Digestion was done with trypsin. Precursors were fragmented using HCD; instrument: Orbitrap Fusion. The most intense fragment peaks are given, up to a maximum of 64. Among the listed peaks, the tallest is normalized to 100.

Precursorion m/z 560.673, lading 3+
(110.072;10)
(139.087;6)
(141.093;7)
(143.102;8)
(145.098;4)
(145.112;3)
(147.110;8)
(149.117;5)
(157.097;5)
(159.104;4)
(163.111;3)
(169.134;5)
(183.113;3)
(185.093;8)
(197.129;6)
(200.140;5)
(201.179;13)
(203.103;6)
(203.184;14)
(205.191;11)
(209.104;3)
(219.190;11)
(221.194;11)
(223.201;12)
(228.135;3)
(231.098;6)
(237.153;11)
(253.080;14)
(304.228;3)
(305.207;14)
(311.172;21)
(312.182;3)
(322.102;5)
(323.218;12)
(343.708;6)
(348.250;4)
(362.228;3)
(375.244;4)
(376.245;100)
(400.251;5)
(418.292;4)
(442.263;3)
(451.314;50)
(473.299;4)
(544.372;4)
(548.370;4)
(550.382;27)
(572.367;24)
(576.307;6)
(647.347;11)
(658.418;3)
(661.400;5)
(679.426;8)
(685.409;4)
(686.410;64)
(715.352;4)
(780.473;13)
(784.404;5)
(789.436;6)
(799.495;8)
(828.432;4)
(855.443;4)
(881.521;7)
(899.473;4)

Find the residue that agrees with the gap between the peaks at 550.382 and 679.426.
A residue mass of 129.043, that of glutamate (E), matches the observed gap of 129.044.

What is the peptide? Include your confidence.
(itraq8)-APVNITTEVK(itraq8) (confidence 0.99)

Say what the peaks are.
b1 376.245
b4 686.410
y1 451.314
y2 550.382
b3 572.367
int(PVN) 311.172
y4 780.473
int(TT-18) 185.093
y3 679.426
b5 799.495
y5 881.521
int(TE) 231.098
int(PV) 197.129
int(TT) 203.103
int(NI-28) 200.140
int(PV-28) 169.134
a3 544.372
a1 348.250
b2 473.299
int(NI) 228.135
a4 658.418

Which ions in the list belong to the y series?
y1, y2, y3, y4 and y5.

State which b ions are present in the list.
b1, b2, b3, b4 and b5.

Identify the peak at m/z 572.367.
The signal at m/z 572.367 is annotated b3: the first 3 residues (APV), charge 1+.

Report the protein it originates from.
Eukaryotic translation elongation factor 1 alpha 2 (EEF1A2, A0A8D0T428), residues 466 to 475 (other genes whose proteins hold it: 6).